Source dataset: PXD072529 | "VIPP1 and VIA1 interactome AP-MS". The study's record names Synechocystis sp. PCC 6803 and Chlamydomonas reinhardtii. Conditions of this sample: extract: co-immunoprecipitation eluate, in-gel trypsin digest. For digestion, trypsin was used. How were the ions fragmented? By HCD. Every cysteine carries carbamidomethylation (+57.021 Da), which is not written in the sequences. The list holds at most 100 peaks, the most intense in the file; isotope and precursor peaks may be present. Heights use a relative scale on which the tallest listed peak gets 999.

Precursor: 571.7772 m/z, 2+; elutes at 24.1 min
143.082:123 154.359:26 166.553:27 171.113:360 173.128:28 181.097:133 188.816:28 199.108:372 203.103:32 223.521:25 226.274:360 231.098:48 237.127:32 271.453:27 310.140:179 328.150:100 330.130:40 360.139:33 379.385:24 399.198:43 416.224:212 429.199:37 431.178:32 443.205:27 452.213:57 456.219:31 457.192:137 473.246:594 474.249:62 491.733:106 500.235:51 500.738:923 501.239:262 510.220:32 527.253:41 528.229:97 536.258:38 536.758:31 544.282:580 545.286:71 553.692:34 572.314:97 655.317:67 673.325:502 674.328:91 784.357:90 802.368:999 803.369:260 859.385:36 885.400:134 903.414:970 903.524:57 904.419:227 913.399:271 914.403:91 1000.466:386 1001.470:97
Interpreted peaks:
b(2)	143.082
int. PT-CO	171.113
int. PT-H2O	181.097
int. PT	199.108
int. TE-CO	203.103
int. TE	231.098
int. PTE-H2O	310.140
int. PTE	328.150
int. EEA	330.130
int. TEE	360.139
y(4)-NH3	399.198
y(4)	416.224
int. TEEA	431.178
y(9)-H2O^2	443.205
y(9)^2	452.213
y(5)-NH3	456.219
int. PTEE	457.192
y(5)	473.246
y(5) isotope	474.249
y(10)-H2O^2	491.733
y(10)^2	500.738
y(10)^2 isotope	501.239
y(6)-NH3	527.253
int. PTEEA	528.229
y(11)^2	536.258
y(11)^2 isotope	536.758
y(6)	544.282
y(6) isotope	545.286
y(7)-H2O	655.317
y(7)	673.325
y(7) isotope	674.328
y(8)-H2O	784.357
y(8)	802.368
y(8) isotope	803.369
y(9)-H2O	885.400
y(9)	903.414
y(9) isotope	904.419
y(10)	1000.466
y(10) isotope	1001.470
Possible identities:
#1 AAPTEEAGPSGR	high, 99%
Modified residues: none | Calculated monoisotopic mass: 1141.5364 Da | Precursor error: +3.0 ppm | Intensity explained: 87% | Cleavages seen: 8 of 11 | From protein: Uncharacterized protein (CHLRE_08g368500v5, A8J450) | Position in protein: 4-15 | Neutral mass: 1141.540 Da | Order not shown by the fragments: P9-R12